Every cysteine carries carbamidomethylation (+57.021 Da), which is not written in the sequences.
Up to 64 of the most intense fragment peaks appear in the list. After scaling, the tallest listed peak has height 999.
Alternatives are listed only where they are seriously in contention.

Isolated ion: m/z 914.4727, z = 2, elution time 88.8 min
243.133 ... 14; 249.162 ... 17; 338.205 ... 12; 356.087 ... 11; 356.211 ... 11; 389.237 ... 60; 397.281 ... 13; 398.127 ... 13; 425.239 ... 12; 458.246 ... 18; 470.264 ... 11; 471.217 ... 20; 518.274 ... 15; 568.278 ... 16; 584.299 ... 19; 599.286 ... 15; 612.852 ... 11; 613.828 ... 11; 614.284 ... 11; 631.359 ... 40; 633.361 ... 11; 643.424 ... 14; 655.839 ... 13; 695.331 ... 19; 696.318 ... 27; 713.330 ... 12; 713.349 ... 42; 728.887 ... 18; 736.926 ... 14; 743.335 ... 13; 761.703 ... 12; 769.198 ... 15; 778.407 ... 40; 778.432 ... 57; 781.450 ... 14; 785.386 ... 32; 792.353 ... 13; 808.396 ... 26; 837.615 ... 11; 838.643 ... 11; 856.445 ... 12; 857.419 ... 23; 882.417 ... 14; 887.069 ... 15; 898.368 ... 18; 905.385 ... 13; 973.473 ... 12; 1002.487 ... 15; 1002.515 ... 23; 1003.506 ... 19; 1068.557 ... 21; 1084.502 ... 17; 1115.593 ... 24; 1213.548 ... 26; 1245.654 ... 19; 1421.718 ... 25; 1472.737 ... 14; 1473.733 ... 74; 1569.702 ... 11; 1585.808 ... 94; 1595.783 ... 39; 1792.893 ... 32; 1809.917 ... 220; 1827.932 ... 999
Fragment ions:
389.237,y3 +EIK
518.274,y4 +E
631.359,y5 +L
778.432,y6 +F
458.246,y7++ +H
1002.515,y8 +S
1115.593,y9 +L
1472.737,y12 +NNE
1585.808,y13 +I
243.133,b2 +EL
356.211,b3 +I
470.264,b4 +N
584.299,b5 +N
713.349,b6 +E
599.286,b10++
655.839,b11++ +L
613.828,y10-H2O++
338.205,b3-H2O
695.331,b6-H2O
696.318,b6-NH3
1421.718,b12-H2O
1827.932,precursor
471.217,internal INNE
What it could be: {"ELINNELSHFLEEIK": 0.99}
PTMs: none
Elemental formula: C82H130N20O27
Theoretical neutral mass: 1826.9414 Da
Precursor error: -5.8 ppm
Share of listed intensity explained: 62%
Cleavages seen: 11 of 14
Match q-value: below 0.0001
Source protein: Protein S100-B (S100B, P02638)
Species: Bos taurus
Precursor neutral mass: 1826.931 Da
Residues the ladder does not order: E1-L2, E13-K15

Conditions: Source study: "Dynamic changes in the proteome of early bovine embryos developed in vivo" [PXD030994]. The sample was sourced from Bos taurus. Embryo pools lysed, reduced, alkylated and Trypsin/LysC digested with PreOmics iST kit; one embryo-equivalent (~300 ng) on Aurora C18 nanoLC column, 120 min gradient, timsTOF Pro DDA-PASEF; spectral counting quantification. Conditions of this sample: strain: Holstein (donor dams); material: pooled embryos; setting: developed in vivo; time: 8-12 cell stage. Proteins were digested with trypsin. The data come from timsTOF Pro.